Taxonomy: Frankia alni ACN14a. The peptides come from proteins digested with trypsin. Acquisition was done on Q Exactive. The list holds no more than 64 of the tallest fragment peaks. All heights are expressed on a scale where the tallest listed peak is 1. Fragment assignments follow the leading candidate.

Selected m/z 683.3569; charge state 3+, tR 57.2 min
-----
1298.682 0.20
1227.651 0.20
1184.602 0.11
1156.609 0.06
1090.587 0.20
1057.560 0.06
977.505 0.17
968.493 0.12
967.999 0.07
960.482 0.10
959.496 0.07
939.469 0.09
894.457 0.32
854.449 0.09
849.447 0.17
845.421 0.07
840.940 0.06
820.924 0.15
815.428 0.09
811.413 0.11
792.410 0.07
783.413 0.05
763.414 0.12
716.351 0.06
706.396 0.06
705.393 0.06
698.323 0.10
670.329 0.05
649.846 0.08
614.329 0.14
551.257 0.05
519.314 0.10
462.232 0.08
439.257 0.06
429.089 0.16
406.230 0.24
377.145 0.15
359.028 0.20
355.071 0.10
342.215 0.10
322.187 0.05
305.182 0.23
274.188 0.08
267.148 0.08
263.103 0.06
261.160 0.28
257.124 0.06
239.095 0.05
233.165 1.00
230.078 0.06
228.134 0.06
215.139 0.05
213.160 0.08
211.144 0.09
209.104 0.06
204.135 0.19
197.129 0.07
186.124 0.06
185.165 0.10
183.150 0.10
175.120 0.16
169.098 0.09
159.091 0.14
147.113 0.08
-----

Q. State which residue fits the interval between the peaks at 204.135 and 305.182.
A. Taking the difference yields 101.047, in agreement with threonine (T), residue mass 101.048.

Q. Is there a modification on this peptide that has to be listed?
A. No reportable modification.

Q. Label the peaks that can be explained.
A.
ion	m/z
y1+	147.11
imm W	159.09
y2-H2O+	186.12
int. LT-H2O	197.13
y2+	204.14
int. AH	209.10
int. LT	215.14
int. NI	228.13
int. DN	230.08
a2+	233.17
b2+	261.16
int. FD	263.10
y3+	305.18
int. IAH	322.19
int. FDN	377.15
y4+	406.23
y5+	519.31
y11++	614.33
y12++	649.85
y6+	705.39
y14++	763.41
y15++	820.92
y8+	849.45
y16++	894.46
y9-H2O+	959.50
y9-NH3+	960.48
y17++	968.00
y17++ isotope	968.49
y9+	977.51
y10+	1090.59
y11+	1227.65
y12+	1298.68

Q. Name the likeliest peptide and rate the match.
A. {"LFFDNIAHLQGSWLTTGK": "99%"}

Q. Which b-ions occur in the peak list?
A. b2.

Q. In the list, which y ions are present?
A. y1, y2, y3, y4, y5, y6, y8, y9, y10, y11, y12, y14, y15, y16 and y17.

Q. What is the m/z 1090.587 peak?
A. The ion at m/z 1090.587 is y10+, corresponding to the last 10 residues (LQGSWLTTGK), charge 1+.

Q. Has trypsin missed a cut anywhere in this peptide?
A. None present.